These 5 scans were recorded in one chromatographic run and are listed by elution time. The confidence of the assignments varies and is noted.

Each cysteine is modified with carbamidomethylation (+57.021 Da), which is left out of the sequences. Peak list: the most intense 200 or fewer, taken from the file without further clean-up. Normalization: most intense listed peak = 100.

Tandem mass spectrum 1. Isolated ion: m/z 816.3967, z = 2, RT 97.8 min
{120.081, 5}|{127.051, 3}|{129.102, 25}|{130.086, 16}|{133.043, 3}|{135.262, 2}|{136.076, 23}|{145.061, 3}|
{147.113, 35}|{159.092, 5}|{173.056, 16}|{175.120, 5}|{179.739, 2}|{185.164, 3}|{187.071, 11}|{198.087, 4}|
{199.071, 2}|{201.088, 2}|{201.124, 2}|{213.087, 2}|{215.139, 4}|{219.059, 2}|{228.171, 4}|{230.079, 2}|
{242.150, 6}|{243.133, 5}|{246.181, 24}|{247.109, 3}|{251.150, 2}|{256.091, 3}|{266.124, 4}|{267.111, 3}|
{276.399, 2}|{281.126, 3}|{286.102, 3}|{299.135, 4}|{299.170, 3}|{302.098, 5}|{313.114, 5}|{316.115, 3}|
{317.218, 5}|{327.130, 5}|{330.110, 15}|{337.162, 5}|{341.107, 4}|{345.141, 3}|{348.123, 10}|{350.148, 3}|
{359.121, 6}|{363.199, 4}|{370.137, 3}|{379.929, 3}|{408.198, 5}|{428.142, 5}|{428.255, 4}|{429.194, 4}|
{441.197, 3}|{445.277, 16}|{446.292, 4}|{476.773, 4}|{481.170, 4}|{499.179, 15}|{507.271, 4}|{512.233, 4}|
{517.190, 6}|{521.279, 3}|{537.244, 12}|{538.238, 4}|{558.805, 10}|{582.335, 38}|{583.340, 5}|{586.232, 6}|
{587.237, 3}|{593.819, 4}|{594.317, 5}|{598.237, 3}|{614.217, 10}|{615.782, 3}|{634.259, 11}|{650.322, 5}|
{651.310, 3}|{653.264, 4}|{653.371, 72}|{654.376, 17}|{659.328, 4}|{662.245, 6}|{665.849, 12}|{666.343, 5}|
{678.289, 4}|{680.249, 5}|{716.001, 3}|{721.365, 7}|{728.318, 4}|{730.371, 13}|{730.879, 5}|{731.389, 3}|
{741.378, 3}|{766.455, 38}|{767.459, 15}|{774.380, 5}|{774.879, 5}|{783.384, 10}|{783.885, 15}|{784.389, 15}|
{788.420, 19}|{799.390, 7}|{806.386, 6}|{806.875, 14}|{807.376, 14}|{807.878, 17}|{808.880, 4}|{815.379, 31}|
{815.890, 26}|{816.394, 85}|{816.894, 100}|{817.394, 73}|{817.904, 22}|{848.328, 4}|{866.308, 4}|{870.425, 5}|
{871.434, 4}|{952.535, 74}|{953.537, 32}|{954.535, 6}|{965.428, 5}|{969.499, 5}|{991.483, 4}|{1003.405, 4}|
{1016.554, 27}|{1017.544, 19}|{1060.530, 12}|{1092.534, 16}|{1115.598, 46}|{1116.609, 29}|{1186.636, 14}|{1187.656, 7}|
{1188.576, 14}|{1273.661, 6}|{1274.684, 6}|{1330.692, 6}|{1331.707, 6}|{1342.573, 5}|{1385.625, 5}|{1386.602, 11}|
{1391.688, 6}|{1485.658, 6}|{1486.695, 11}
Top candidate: GDEGSAYWIAHQAVK
How sure: very high
PTMs: none
Elemental formula: C73H106N20O23
Intensity explained: 61%
Bonds covered: 13 of 14
Precursor neutral mass: 1630.779 Da
What each peak is:
y1 147.113
y2 246.181
y3 317.218
y4 445.277
y5 582.335
y6 653.371
y7 766.455
y8 952.535
y8^2+ 476.773
y9 1115.598
y10 1186.636
y10^2+ 593.819
y11 1273.661
y12 1330.692
y12^2+ 665.849
y13^2+ 730.371
b2 173.056
b3 302.098
b4 359.121
b6 517.190
b7 680.249
b13 1386.602
y1-H2O 129.102
y1-NH3 130.086
y2-H2O 228.171
y4-NH3 428.255
y13-H2O^2+ 721.365
b4-H2O 341.107
b5-H2O 428.142
b6-H2O 499.179
b7-H2O 662.245
b8-H2O 848.328
a2 145.061
parent-NH3^2+ 807.878
parent^2+ 816.394
internal EG 187.071
internal HQ 266.124
internal QAV 299.170
internal AHQ 337.162
internal EGSA 345.141
internal YW 350.148
internal AHQA 408.198
imm Y 136.076
imm W 159.092
y5 isotope 583.340
y6 isotope 654.376
y13^2+ isotope 730.879
y7 isotope 767.459
parent^2+ isotope 816.894
parent^2+ 2nd isotope 817.394
y8 isotope 953.537
y8 2nd isotope 954.535
y9 isotope 1116.609

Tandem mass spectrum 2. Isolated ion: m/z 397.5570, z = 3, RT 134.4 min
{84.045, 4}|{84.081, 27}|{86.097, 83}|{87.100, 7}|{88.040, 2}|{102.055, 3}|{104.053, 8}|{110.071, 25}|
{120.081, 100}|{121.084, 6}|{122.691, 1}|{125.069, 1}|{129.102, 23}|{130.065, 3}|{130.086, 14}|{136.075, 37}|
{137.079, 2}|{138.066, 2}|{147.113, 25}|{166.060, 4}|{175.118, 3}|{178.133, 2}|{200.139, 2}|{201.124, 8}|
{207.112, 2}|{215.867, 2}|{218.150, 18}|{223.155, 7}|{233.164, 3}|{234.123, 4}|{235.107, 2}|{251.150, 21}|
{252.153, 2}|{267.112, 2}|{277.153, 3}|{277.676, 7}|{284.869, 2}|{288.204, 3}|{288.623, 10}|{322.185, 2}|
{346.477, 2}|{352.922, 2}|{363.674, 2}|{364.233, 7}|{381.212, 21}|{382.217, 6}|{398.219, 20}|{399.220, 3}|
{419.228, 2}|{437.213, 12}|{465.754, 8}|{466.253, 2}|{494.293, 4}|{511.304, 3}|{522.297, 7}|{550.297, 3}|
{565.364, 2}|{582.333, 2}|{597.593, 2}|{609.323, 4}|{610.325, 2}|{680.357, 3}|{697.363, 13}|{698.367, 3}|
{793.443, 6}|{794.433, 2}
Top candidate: FLHLADIYAK
How sure: very high
PTMs: none
Elemental formula: C58H87N13O14
Intensity explained: 84%
Bonds covered: 9 of 9
Precursor neutral mass: 1189.649 Da
What each peak is:
y1 147.113
y2 218.150
y3 381.212
y4 494.293
y5 609.323
y6 680.357
y7 793.443
y8^2+ 465.754
y9^2+ 522.297
b4 511.304
b5 582.333
b6 697.363
y1-H2O 129.102
y1-NH3 130.086
y2-H2O 200.139
y2-NH3 201.124
a2 233.164
internal YA-CO 207.112
internal LH-CO 223.155
internal YA 235.107
internal LH 251.150
internal IY 277.153
internal HLA 322.185
internal LHL 364.233
internal HLAD 437.213
imm K-NH3 84.081
imm L/I 86.097
imm D 88.040
imm H 110.071
imm F 120.081
imm Y 136.075
imm L/I isotope 87.100
imm F isotope 121.084
imm Y isotope 137.079
internal LH isotope 252.153
y3 isotope 382.217
y8^2+ isotope 466.253
y5 isotope 610.325
b6 isotope 698.367

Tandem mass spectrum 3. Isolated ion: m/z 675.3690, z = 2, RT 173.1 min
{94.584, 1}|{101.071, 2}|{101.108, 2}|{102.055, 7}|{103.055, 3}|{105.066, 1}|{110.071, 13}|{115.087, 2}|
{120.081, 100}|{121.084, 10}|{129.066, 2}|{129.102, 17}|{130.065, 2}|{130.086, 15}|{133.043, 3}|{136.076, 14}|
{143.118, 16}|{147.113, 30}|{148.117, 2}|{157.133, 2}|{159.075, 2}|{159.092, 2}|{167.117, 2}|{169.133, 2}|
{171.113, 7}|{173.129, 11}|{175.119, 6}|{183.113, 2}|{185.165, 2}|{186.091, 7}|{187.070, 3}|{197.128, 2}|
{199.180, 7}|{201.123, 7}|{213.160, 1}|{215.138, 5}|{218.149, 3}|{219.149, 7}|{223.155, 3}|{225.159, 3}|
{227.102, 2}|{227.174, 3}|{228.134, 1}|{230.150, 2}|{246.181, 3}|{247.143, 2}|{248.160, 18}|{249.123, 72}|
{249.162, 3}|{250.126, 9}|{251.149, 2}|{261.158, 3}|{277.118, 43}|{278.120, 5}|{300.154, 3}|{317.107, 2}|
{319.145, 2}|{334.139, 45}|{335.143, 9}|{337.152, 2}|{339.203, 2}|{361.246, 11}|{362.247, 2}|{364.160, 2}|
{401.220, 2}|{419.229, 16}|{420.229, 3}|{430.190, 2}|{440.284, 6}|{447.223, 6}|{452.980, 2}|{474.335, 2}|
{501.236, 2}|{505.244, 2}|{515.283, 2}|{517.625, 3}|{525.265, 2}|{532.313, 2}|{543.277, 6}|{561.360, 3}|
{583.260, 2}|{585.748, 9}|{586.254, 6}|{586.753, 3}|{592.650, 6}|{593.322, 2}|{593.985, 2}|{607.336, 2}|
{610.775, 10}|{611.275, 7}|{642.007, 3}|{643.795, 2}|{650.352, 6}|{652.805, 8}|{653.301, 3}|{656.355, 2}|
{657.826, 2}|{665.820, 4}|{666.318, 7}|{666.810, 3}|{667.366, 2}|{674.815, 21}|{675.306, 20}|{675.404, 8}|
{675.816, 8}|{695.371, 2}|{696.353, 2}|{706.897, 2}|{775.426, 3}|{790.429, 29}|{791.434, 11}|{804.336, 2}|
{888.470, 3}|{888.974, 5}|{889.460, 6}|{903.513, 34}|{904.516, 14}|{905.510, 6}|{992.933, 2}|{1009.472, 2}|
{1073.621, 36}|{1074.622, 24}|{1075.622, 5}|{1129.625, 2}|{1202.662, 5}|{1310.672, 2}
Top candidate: FEGLLDNSIITK
How sure: very high
PTMs: none
Elemental formula: C61H100N14O20
Intensity explained: 68%
Bonds covered: 9 of 11
Precursor neutral mass: 1348.723 Da
What each peak is:
y1 147.113
y2 248.160
y3 361.246
y5 561.360
y7 790.429
y8 903.513
y10 1073.621
y11 1202.662
b2 277.118
b3 334.139
b4 447.223
y1-H2O 129.102
y1-NH3 130.086
y2-H2O 230.150
y11-NH3^2+ 593.322
a2 249.123
a4 419.229
internal GL-CO 143.118
internal EG-CO 159.075
internal GL 171.113
internal SI-CO 173.129
internal SI-H2O 183.113
internal EG 187.070
internal IT-H2O 197.128
internal LL-CO 199.180
internal SI 201.123
internal IT 215.138
internal LL 227.174
internal EGL 300.154
internal DNS 317.107
internal LDNS 430.190
imm K 101.108
imm E 102.055
imm F 120.081
imm F isotope 121.084
y1 isotope 148.117
y2 isotope 249.162
a2 isotope 250.126
b2 isotope 278.120
b3 isotope 335.143
y3 isotope 362.247
a4 isotope 420.229
y7 isotope 791.434
y8 isotope 904.516
y10 isotope 1074.622
y10 2nd isotope 1075.622

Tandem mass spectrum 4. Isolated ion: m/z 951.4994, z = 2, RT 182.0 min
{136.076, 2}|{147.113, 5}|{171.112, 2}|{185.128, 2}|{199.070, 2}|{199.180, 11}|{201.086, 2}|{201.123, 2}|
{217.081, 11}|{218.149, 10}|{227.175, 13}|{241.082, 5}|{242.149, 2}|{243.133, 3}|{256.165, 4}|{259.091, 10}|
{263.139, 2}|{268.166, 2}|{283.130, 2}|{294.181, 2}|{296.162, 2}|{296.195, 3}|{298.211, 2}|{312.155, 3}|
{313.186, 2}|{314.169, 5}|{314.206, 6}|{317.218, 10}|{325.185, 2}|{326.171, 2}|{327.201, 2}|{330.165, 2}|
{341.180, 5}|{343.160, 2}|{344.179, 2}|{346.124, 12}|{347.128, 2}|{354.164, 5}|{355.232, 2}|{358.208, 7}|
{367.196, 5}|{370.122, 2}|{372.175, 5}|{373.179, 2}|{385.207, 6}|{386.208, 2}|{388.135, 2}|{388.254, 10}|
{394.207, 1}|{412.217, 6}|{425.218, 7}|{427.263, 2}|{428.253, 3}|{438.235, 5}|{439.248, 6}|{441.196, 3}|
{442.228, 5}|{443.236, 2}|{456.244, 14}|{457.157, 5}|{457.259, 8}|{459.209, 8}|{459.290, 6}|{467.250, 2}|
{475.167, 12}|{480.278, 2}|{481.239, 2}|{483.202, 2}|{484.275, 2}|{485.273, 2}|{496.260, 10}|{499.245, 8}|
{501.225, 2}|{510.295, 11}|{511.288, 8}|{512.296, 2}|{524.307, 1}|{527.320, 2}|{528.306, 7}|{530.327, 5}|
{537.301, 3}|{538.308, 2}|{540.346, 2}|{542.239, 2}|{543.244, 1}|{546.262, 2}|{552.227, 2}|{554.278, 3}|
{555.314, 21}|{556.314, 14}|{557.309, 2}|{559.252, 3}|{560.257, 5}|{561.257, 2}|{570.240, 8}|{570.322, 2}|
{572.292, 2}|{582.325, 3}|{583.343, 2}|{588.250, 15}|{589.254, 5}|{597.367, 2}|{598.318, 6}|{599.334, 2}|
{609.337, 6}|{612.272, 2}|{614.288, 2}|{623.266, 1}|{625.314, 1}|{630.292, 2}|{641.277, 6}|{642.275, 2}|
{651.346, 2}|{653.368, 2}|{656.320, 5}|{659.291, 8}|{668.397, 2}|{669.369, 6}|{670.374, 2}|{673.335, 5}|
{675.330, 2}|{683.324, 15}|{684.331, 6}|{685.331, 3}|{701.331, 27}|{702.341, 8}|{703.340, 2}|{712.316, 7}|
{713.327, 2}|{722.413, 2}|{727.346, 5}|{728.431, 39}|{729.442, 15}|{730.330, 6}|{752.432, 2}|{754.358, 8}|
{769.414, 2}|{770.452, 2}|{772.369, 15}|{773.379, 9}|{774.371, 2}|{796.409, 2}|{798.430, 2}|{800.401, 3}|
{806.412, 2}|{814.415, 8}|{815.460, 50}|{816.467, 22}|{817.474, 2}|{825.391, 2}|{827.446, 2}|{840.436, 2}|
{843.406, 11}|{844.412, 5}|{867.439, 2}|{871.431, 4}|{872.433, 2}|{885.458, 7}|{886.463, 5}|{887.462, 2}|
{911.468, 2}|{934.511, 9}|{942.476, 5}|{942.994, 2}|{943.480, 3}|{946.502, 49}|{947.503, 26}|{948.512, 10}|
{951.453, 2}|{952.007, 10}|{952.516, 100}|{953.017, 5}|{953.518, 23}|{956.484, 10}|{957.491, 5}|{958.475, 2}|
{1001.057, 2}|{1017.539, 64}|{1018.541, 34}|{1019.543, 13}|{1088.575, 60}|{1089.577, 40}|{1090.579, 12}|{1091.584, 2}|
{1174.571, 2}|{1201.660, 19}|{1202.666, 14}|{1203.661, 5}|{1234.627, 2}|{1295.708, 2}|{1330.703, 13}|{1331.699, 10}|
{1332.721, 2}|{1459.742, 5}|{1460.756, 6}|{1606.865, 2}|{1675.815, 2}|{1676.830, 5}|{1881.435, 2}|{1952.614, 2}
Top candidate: ILSEEELAAMSPTAAAVAK
How sure: very high
PTMs: none
Elemental formula: C82H140N20O29S
Intensity explained: 58%
Bonds covered: 16 of 18
Precursor neutral mass: 1900.984 Da
What each peak is:
y1 147.113
y2 218.149
y3 317.218
y4 388.254
y5 459.290
y6 530.327
y8 728.431
y9 815.460
y10 946.502
y11 1017.539
y12 1088.575
y13 1201.660
y14 1330.703
y15 1459.742
y17 1675.815
b2 227.175
b3 314.206
b5 572.292
b6 701.331
b7 814.415
b8 885.458
b9 956.484
b11 1174.571
y2-NH3 201.123
y9-NH3 798.430
b3-H2O 296.195
b5-H2O 554.278
b6-H2O 683.324
b7-H2O 796.409
b8-H2O 867.439
a2 199.180
a6 673.335
parent-NH3^2+ 942.994
internal AV 171.112
internal LA 185.128
internal SE-H2O 199.070
internal SE 217.081
internal EE-H2O 241.082
internal AAV 242.149
internal EL 243.133
internal LAA 256.165
internal EE 259.091
internal ELA-H2O 296.162
internal LSE-H2O 312.155
internal AAAV 313.186
internal ELA 314.169
internal LSE 330.165
internal PTAA 341.180
internal SEE 346.124
internal EEL-H2O 354.164
internal EEE-H2O 370.122
internal EEL 372.175
internal ELAA 385.207
internal EEE 388.135
internal PTAAA 412.217
internal LSEE 459.209
internal SEEE 475.167
internal PTAAAV 511.288
internal SEE isotope 347.128
internal EEL isotope 373.179
internal ELAA isotope 386.208
internal PTAAAV isotope 512.296
b6-H2O isotope 684.331
b6-H2O 2nd isotope 685.331
b6 isotope 702.341
b6 2nd isotope 703.340
y9 isotope 816.467
y9 2nd isotope 817.474
b8 isotope 886.463
b8 2nd isotope 887.462
y10 isotope 947.503
y10 2nd isotope 948.512
b9 isotope 957.491
y11 isotope 1018.541
y11 2nd isotope 1019.543
y12 isotope 1089.577
y12 2nd isotope 1090.579
y12 3rd isotope 1091.584
y13 isotope 1202.666
y13 2nd isotope 1203.661
y14 isotope 1331.699
y15 isotope 1460.756

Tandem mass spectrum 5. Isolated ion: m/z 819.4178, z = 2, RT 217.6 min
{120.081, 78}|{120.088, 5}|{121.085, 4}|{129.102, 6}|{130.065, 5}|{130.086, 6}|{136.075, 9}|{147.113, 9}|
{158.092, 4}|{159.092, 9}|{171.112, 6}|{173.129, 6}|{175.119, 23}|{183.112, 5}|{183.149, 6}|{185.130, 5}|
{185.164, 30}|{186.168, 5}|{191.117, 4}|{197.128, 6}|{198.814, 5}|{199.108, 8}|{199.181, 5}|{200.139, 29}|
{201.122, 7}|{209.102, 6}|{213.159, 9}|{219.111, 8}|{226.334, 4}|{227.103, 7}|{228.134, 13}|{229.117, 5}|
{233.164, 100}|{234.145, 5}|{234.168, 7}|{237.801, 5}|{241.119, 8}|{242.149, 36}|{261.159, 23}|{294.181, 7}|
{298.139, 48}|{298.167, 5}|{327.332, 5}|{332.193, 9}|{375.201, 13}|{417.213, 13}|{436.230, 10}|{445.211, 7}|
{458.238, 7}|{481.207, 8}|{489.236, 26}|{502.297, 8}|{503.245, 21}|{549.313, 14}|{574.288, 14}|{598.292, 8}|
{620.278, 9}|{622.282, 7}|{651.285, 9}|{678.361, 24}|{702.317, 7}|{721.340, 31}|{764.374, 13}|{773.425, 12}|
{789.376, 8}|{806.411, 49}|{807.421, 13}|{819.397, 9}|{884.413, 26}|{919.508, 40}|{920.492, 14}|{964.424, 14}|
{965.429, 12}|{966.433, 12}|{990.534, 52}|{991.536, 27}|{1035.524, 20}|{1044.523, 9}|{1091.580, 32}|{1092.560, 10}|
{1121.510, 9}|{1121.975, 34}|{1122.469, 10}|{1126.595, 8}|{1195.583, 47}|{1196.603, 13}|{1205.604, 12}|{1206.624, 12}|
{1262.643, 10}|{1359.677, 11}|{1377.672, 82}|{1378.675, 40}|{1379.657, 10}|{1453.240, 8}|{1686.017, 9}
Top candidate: FIGN(deam)NTAIQEIFNR
How sure: moderate
Also possible: FIGNN(deam)TAIQEIFNR (very low)
The peaks do not settle the modification site.
Precursor neutral mass: 1636.821 Da
What each peak is (best match):
y1 175.119
y3 436.230
y4 549.313
y5 678.361
y6 806.411
y8 990.534
y9 1091.580
y12 1377.672
b2 261.159
y1-NH3 158.092
a2 233.164
internal IG 171.112
internal IQ 242.149
internal IFN 375.201
imm F 120.081
imm F isotope 121.085
a2 isotope 234.168
y6 isotope 807.421
y8 isotope 991.536
y12 isotope 1378.675

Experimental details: The sample under study is from Homo sapiens. Conditions of this sample: material: peripheral blood mononuclear cell nuclear extract; treatment: none (nuclear proteome); extract: nuclear extract, FASP digest; method: label-free, SAX fractionation; fraction: SAX pH 6. Fragmentation was done with HCD.